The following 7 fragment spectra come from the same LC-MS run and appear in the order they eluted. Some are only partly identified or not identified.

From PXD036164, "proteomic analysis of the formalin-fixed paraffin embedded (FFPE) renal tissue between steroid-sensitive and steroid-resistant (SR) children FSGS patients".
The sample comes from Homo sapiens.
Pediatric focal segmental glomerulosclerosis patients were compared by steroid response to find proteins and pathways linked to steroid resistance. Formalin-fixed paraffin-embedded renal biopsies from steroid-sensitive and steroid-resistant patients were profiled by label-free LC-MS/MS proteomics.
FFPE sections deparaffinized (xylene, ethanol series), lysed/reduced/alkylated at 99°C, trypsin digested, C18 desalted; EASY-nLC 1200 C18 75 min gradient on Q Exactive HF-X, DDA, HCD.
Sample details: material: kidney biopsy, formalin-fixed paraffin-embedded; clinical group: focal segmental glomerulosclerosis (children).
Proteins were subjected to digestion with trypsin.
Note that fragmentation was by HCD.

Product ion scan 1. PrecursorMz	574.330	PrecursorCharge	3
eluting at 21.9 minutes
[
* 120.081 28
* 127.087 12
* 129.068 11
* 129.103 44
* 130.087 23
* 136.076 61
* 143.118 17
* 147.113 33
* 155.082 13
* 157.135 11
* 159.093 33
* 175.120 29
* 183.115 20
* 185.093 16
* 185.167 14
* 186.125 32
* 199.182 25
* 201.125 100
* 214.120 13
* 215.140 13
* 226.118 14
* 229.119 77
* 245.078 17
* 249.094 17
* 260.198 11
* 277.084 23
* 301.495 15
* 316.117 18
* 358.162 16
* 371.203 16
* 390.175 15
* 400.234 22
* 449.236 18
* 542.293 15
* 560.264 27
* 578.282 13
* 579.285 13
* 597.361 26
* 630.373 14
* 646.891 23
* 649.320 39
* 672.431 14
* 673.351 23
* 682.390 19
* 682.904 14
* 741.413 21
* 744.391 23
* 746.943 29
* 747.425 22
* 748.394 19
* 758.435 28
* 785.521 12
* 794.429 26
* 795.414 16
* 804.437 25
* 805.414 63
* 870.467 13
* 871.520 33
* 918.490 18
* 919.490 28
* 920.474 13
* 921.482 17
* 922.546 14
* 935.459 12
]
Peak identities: 201.125 = a2 | 229.119 = b2 | 129.103 = y1-H2O | 147.113 = y1 | 597.361 = y11²⁺ | 804.437 = y15²⁺ | 130.087 = y1-NH3 | 646.891 = y12²⁺ | 316.117 = DEA internal | 358.162 = b3 | 672.431 = y6 | 785.521 = y7
Sequence: LDEAVAEAHLGK[Methyl]LNVK (low, 50%) or another sequence or form (low, 50%)

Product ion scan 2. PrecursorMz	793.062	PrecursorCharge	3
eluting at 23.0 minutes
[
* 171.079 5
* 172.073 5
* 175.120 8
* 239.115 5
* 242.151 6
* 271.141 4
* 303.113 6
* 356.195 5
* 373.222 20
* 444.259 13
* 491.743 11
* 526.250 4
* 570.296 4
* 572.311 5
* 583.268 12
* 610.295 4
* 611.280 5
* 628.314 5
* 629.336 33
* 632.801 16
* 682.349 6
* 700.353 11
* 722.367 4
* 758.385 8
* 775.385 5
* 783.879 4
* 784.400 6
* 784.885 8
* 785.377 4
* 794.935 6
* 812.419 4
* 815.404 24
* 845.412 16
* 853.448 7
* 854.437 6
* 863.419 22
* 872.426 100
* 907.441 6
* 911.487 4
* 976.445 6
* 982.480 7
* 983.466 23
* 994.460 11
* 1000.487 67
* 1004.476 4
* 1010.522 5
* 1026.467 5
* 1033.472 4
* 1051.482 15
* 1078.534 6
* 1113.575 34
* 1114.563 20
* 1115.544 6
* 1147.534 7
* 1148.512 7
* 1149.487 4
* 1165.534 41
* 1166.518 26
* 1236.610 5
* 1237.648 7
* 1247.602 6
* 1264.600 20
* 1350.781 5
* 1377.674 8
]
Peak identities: 872.426 = y9 | 1000.487 = y10 | 1165.534 = b10 | 1113.575 = y11 | 629.336 = y6 | 815.404 = y8 | 983.466 = y10-NH3 | 863.419 = b7 | 373.222 = y3 | 1264.600 = b11 | 632.801 = b11²⁺ | 845.412 = b7-H2O | 1051.482 = b9 | 444.259 = y4 | 583.268 = b10²⁺ | 491.743 = y10-H2O²⁺ | 994.460 = b8 | 700.353 = b6 | 758.385 = y7 | 175.120 = y1 | 1377.674 = b12 | 1148.512 = b10-NH3 | 982.480 = y10-H2O | 976.445 = b8-H2O | 1115.544 = y21-H2O²⁺ | 303.113 = MGN internal | 242.151 = LQ internal | 682.349 = b6-H2O | 356.195 = y3-NH3 | 172.073 = GN internal | 572.311 = y5 | 1033.472 = b9-H2O | 526.250 = b9²⁺ | 271.141 = GNV internal
Sequence: EEVK[Methyl]EAYMGNVLQGGEGQAPTR (low, 55%) or EEVKE[Methyl]AYMGNVLQGGEGQAPTR (very low, 20%) or E[Methyl]EVKEAYMGNVLQGGEGQAPTR (very low, 5%) or EE[Methyl]VKEAYMGNVLQGGEGQAPTR (very low, 5%)

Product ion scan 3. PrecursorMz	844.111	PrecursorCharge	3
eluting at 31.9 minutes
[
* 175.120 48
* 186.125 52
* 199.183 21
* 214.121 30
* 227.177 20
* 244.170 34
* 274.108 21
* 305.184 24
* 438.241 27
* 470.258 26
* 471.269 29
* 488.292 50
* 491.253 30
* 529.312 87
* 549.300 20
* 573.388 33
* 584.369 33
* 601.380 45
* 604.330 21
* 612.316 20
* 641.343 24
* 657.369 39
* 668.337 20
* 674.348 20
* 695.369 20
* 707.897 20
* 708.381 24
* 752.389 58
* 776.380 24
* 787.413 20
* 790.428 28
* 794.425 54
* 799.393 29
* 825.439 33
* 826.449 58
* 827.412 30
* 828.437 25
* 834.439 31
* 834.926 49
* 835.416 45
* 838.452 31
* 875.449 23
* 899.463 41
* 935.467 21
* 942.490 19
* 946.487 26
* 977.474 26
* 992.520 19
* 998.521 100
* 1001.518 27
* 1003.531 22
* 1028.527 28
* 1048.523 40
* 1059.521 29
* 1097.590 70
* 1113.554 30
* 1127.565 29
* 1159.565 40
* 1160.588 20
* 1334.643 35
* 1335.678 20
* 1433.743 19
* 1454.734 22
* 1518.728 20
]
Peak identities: 998.521 = y9 | 529.312 = y5 | 1097.590 = y10 | 794.425 = y7 | 175.120 = y1 | 1048.523 = b8 | 657.369 = y6 | 1334.643 = b11 | 491.253 = y9-NH3²⁺ | 1113.554 = b20-NH3²⁺ | 1127.565 = y20²⁺ | 790.428 = b6 | 1001.518 = b17²⁺ | 935.467 = y17²⁺ | 549.300 = y10²⁺ | 1433.743 = b12
Sequence: LYEK[Methyl]LEEETGQVVGFHQPGSIR (low, 60%) or LYE[Methyl]KLEEETGQVVGFHQPGSIR (very low, 20%) or another sequence or form (very low, 20%)

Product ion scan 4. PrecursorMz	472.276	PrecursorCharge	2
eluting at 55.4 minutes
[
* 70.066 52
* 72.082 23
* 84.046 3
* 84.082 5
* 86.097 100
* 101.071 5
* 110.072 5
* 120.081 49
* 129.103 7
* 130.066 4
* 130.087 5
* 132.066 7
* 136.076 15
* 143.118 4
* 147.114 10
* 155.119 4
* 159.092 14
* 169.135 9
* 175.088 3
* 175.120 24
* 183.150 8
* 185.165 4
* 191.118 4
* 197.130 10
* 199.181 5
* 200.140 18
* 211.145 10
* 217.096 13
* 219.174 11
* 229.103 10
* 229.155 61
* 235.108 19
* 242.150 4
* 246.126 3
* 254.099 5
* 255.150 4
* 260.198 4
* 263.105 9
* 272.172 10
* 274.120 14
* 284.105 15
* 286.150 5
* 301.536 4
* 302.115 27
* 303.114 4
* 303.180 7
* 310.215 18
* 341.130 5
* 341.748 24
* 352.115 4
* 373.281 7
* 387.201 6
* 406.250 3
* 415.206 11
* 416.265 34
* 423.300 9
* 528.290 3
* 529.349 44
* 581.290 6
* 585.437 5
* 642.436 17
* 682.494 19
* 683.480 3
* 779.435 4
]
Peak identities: 86.097 = imm. L/I | 529.349 = y4 | 416.265 = y3 | 302.115 = b2 | 175.120 = y1 | 642.436 = y5 | 284.105 = b2-H2O | 159.092 = imm. W | 274.120 = a2 | 415.206 = b3 | 303.180 = y2 | 387.201 = a3 | 286.150 = y2-NH3 | 101.071 = imm. Q | 84.046 = imm. Q-NH3 | 528.290 = b4 | 406.250 = y6-NH3²⁺
Sequence: [Formyl]-SWLIIQR (high, 85%) or another sequence or form (very low, 15%)
Elemental formula: C44H70N12O11

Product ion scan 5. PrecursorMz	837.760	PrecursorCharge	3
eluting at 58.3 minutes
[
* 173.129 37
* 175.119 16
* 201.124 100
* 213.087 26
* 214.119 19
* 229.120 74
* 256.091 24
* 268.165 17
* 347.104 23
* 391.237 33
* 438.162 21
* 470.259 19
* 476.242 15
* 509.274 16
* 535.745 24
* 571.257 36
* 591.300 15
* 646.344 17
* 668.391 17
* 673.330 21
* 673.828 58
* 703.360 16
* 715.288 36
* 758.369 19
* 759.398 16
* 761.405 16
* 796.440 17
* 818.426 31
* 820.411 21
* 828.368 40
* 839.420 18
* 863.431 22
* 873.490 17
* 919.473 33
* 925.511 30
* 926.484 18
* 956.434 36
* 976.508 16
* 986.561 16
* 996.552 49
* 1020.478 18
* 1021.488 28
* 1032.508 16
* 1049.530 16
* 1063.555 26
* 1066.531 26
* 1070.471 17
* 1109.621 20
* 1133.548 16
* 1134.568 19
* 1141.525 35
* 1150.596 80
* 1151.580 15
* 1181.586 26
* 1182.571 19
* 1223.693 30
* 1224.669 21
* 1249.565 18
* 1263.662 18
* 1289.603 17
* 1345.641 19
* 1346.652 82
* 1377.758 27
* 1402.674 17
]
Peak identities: -
Sequence: no reliable match

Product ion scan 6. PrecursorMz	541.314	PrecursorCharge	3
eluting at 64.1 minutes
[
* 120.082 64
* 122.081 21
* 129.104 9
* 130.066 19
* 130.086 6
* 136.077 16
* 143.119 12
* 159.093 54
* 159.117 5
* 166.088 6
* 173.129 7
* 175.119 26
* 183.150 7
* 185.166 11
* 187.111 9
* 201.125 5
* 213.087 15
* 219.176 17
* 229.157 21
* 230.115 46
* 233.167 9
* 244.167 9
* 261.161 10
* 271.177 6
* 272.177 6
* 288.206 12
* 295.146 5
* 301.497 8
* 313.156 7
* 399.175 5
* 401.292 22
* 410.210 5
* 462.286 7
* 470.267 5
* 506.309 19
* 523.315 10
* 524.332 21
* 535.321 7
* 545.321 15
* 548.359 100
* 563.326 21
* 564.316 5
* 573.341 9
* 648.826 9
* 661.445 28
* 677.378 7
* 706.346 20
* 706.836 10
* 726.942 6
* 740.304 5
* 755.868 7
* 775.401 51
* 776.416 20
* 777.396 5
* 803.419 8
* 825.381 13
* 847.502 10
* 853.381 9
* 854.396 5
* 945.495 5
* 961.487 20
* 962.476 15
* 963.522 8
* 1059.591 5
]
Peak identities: 548.359 = y4 | 120.082 = imm. F | 159.093 = imm. W | 775.401 = b7 | 661.445 = y5 | 175.119 = y1 | 401.292 = y3 | 563.326 = b5 | 961.487 = b8 | 136.077 = imm. Y | 213.087 = PD internal | 545.321 = b5-H2O | 288.206 = y2 | 261.161 = IF internal | 233.167 = IF-CO internal | 271.177 = y2-NH3 | 1059.591 = y8
Sequence: K[Methyl]VGYTPDWIFLLR (high, 85%) or another sequence or form (very low, 15%)
Elemental formula: C80H120N18O18

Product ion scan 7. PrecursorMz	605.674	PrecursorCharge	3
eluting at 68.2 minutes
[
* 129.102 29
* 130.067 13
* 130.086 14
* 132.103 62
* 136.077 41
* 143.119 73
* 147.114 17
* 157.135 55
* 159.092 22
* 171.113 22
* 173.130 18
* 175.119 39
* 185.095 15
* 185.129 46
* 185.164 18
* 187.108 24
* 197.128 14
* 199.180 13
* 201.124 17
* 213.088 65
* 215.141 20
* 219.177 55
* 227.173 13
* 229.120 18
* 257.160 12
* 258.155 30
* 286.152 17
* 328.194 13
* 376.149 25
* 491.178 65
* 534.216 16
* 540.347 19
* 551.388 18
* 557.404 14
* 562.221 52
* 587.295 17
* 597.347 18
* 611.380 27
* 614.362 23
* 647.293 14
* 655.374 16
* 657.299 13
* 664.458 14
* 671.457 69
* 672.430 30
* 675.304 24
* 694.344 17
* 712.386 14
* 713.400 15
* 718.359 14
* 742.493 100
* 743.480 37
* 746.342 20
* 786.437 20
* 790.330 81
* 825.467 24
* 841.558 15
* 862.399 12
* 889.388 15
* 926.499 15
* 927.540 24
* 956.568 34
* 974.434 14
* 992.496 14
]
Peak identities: 742.493 = y7 | 671.457 = y6 | 491.178 = PDYD internal | 132.103 = y1 | 157.135 = a2 | 562.221 = PDYDA internal | 185.129 = b2 | 136.077 = imm. Y | 956.568 = y9 | 675.304 = b6 | 746.342 = b7 | 841.558 = y8 | 974.434 = b9 | 557.404 = y5 | 657.299 = b6-H2O
Sequence: LAPDYDALDVANK[Methyl]IGII (high, 85%) or another sequence or form (very low, 15%)
Elemental formula: C83H135N19O26